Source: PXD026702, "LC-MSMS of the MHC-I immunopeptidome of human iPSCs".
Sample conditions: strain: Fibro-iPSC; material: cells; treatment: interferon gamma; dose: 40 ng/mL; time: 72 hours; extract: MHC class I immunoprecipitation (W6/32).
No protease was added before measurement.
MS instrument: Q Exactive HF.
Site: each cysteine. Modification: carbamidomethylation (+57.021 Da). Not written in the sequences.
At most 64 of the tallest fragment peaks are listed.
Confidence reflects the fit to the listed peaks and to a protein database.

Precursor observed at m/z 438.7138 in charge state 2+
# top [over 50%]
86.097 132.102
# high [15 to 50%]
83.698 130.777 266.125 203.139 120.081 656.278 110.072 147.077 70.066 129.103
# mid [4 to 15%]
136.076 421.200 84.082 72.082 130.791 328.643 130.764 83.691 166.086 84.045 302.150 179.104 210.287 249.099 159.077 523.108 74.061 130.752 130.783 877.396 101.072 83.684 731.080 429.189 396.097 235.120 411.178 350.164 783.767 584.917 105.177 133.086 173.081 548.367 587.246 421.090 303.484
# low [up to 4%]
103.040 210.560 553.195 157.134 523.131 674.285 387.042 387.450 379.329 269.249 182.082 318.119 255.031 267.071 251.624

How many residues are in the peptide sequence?
8 residues in total.

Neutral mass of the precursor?
(m/z − 1.00728) × 2 = 875.413 Da.

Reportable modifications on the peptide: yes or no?
No modifications to list.

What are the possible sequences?
HQYTGSAL
Assignment confidence: 0.95
Lower-ranked matches: -

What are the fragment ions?
74.061: imm. T, 84.045: imm. Q-NH3, 86.097: imm. L/I, 101.072: imm. Q, 110.072: imm. H, 132.102: y1, 136.076: imm. Y, 159.077: internal TG, 203.139: y2, 249.099: b2-NH3, 266.125: b2, 328.643: b6-H2O++, 411.178: b3-H2O, 429.189: b3, 656.278: b6-H2O, 674.285: b6

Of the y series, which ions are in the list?
y1 and y2.

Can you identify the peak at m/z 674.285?
Assignment for m/z 674.285: b6, i.e. the first 6 residues (HQYTGS), charge 1+.